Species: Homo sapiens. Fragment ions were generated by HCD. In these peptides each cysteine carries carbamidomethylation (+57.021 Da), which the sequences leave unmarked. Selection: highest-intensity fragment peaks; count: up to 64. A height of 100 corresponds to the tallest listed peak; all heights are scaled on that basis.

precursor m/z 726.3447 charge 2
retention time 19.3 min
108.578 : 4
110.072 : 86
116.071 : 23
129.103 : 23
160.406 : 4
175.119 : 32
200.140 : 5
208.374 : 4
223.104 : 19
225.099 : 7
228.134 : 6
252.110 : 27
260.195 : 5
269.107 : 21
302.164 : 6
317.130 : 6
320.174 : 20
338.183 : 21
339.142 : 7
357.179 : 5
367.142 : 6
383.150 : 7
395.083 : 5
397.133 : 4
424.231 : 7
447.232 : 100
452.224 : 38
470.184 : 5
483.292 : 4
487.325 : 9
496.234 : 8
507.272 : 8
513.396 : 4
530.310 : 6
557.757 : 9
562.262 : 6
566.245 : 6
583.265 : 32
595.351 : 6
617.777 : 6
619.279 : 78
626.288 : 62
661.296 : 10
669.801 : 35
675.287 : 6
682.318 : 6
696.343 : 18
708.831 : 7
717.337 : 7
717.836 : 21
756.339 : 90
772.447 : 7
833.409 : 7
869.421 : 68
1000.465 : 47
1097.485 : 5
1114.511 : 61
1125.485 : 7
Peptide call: LSHNMLHGDGTNR
Posterior probability: 99%
Mods: none
Monoisotopic mass: 1450.6735 Da
Error: +0.9 ppm
Matched intensity: 79%
Backbone bonds with an ion: 10 of 12
Protein match: Carnitine O-palmitoyltransferase 2, mitochondrial (CPT2, P23786)
Position in protein: 338-350
Precursor neutral mass: 1450.675 Da
Order not shown by the fragments: G10-N12
Ions assigned: immonium H 110.072, y1 175.119, int. SH 225.099, int. HN 252.110, b3-H2O 320.174, b3 338.183, int. SHN 339.142, int. HNM 383.150, a4 424.231, y4 447.232, b4 452.224, int. SHNM 470.184, int. HNML 496.234, y10++ 557.757, y5 562.262, b5-NH3 566.245, b5 583.265, y11-NH3++ 617.777, y6 619.279, y11++ 626.288, y12-NH3++ 661.296, y12++ 669.801, parent-H2O++ 717.337, parent-NH3++ 717.836, y7 756.339, b7 833.409, y8 869.421, y9 1000.465, y10-NH3 1097.485, y10 1114.511